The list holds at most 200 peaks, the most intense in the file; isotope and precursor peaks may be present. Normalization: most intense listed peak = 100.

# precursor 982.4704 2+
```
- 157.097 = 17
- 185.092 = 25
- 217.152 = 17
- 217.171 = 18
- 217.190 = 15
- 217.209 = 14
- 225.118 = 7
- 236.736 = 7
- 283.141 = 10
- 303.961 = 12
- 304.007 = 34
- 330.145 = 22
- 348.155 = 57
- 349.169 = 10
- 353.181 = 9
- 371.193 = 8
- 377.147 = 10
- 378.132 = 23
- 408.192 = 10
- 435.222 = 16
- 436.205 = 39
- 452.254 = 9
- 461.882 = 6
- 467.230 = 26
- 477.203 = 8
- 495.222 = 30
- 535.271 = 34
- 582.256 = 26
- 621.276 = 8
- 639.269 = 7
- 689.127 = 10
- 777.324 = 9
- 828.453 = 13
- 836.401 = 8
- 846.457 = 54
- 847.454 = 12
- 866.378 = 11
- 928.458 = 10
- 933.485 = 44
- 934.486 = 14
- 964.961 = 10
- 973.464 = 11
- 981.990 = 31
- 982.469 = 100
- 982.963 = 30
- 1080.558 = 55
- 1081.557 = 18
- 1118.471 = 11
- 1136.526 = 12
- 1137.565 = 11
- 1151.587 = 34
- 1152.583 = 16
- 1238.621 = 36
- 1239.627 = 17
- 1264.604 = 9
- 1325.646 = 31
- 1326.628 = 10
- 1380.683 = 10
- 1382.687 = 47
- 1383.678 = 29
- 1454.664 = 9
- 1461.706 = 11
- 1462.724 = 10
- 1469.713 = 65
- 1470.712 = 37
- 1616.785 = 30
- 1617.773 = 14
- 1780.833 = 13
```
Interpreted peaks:
y3: 349.169
y4: 436.205
y5: 535.271
y8: 846.457
y9: 933.485
y10: 1080.558
y11: 1151.587
y12: 1238.621
y13: 1325.646
y14: 1382.687
y15: 1469.713
y16: 1616.785
b2: 185.092
b3: 348.155
b4: 495.222
b5: 582.256
b6: 639.269
b11: 1118.471
y8-H2O: 828.453
b3-H2O: 330.145
b6-H2O: 621.276
b9-H2O: 866.378
a2: 157.097
a4: 467.230
prec-H2O^2: 973.464
prec^2: 982.469
int PYF: 408.192
y8 13C: 847.454
y9 13C: 934.486
prec^2 13C: 982.963
y10 13C: 1081.557
y11 13C: 1152.583
y12 13C: 1239.627
y14 13C: 1383.678
y15 13C: 1470.712
Best candidate: SPYFSGSSAFSPTIVSSDK (prob. 0.99)
Molecular formula: C88H130N20O31
Precursor mass error: +2.6 ppm
Matched intensity: 71%
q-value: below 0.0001
Species: Bos taurus
Order not shown by the fragments: S1-P2, P12-I14, S17-K19

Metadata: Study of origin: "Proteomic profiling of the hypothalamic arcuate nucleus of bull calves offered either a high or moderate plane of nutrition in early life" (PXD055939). Source organism: Bos taurus. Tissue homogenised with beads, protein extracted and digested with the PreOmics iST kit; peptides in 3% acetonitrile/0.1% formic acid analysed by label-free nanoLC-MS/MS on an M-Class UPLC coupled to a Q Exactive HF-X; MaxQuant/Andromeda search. Proteolysis: trypsin. Frag. method: HCD.